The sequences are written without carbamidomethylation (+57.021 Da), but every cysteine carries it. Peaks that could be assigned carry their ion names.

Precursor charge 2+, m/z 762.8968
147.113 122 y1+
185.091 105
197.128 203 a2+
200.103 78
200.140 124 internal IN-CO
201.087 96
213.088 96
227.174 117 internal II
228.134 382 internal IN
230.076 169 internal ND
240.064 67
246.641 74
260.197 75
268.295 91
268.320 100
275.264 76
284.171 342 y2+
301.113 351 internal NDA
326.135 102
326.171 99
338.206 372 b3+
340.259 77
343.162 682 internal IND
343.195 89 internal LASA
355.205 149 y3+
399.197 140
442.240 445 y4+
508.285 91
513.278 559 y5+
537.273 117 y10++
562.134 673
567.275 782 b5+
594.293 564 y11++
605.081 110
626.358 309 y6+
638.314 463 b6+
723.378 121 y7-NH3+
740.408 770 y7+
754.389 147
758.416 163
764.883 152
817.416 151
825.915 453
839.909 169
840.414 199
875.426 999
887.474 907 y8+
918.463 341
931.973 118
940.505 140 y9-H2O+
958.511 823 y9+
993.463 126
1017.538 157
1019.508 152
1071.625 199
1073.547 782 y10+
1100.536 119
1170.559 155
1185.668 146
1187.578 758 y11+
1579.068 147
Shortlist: {"[-17.0265]-QIINDAFNLASAHK": "99%"}
Modified residues: cyclisation to pyroglutamate on the N-terminus
Formula: C68H105N19O21
Monoisotopic mass: 1523.7732 Da
Matched intensity: 63%
Backbone bonds with an ion: 11 of 13
Protein's organism: Homo sapiens

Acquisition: Organism: Homo sapiens. Experimental condition: strain: NB4; material: cells; medium: RPMI-1640; method: label-free nanoLC-MS/MS, Q Exactive, Top10 HCD. Fragmented using HCD.